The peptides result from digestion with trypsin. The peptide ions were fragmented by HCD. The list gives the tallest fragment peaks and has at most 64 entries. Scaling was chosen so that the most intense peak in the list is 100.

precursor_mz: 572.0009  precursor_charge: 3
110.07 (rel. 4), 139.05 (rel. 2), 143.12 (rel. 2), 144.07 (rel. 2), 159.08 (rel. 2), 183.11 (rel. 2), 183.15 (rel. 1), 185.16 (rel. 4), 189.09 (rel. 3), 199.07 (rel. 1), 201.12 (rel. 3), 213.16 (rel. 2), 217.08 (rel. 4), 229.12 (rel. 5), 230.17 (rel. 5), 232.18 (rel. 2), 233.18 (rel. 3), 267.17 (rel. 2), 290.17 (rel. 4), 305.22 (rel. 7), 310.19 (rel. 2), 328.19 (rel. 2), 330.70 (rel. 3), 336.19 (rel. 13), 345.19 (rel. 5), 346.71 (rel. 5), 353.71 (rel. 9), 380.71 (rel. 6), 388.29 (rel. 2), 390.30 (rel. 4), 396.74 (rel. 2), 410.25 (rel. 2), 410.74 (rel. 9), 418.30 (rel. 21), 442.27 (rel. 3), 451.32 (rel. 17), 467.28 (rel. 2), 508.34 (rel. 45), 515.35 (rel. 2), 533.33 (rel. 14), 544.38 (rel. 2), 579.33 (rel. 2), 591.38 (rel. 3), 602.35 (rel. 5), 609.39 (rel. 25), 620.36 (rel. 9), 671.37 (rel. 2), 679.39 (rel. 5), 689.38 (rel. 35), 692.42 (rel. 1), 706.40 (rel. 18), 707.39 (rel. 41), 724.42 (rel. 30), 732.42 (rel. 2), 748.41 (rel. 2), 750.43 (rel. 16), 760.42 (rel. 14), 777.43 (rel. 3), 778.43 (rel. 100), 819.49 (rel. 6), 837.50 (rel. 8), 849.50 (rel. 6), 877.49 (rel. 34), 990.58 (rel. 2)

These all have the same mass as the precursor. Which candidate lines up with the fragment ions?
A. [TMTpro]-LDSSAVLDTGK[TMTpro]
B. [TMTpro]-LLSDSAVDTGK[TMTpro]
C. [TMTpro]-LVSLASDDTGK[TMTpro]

A, sequence [TMTpro]-LDSSAVLDTGK[TMTpro]. b and y ions matched: 12 for A, 6 for B and 6 for C.

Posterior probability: 99%
Marked peaks:
| m/z | ion |
|---|---|
| 451.32 | y1 |
| 508.34 | y2 |
| 609.39 | y3 |
| 724.42 | y4 |
| 837.50 | y5 |
| 418.30 | b1 |
| 533.33 | b2 |
| 620.36 | b3 |
| 707.39 | b4 |
| 778.43 | b5 |
| 877.49 | b6 |
| 990.58 | b7 |
| 591.38 | y3-H2O |
| 706.40 | y4-H2O |
| 353.71 | y4-H2O^2+ |
| 819.49 | y5-H2O |
| 410.25 | y5-H2O^2+ |
| 410.74 | y5-NH3^2+ |
| 602.35 | b3-H2O |
| 689.38 | b4-H2O |
| 760.42 | b5-H2O |
| 390.30 | a1 |
| 679.39 | a4 |
| 750.43 | a5 |
| 849.50 | a6 |
| 159.08 | int SA |
| 185.16 | int VL-CO |
| 189.09 | int DT-CO |
| 199.07 | int DT-H2O |
| 201.12 | int LD-CO |
| 213.16 | int VL |
| 217.08 | int DT |
| 229.12 | int LD |
| 328.19 | int VLD |
| 305.22 | cleaved tag |